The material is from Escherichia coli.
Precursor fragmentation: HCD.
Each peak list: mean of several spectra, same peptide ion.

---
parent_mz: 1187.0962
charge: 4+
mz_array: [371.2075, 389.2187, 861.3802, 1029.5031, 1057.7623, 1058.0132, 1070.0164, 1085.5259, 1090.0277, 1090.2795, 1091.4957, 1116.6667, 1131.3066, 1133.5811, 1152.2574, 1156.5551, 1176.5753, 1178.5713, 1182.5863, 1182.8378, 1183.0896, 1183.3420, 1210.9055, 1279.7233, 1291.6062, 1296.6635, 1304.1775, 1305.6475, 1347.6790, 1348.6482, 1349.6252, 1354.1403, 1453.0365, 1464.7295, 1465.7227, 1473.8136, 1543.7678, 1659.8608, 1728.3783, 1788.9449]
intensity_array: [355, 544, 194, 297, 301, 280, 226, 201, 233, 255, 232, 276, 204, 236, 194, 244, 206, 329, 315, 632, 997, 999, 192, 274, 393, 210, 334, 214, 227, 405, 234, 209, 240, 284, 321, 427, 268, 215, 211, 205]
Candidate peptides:
1) KPYPEMDMVSIGPTITGPHSPDEQVHIESVGHYWTLLTELLK	90%
Mods: none
Elemental formula: C215H330N52O65S2
Theoretical neutral mass: 4744.3557 Da
Matched intensity: 71%
Backbone bonds with an ion: 16 of 41
From protein: Cytosol non-specific dipeptidase (pepD, P15288)
Peak labels:
m/z 1183.34: p-NH3^4+2i
m/z 1183.09: p-NH3^4+i
m/z 1182.84: p-NH3^4
m/z 389.22: b3
m/z 1473.81: y12
m/z 1348.65: b12
m/z 1291.61: b11
m/z 371.21: b3-H2O
m/z 1304.18: y22^2
m/z 1182.59: p-H2O^4
m/z 1029.50: b28^3
m/z 1464.73: y25^2
m/z 1116.67: y9
m/z 1279.72: y10
m/z 1543.77: b28^2
m/z 1453.04: y39^3
m/z 1133.58: y19^2
m/z 1091.50: b9
m/z 1347.68: y23^2
m/z 1070.02: b20^2
m/z 1659.86: b15
m/z 1354.14: b25^2
m/z 1788.94: y15
m/z 861.38: b7
m/z 1152.26: y31^3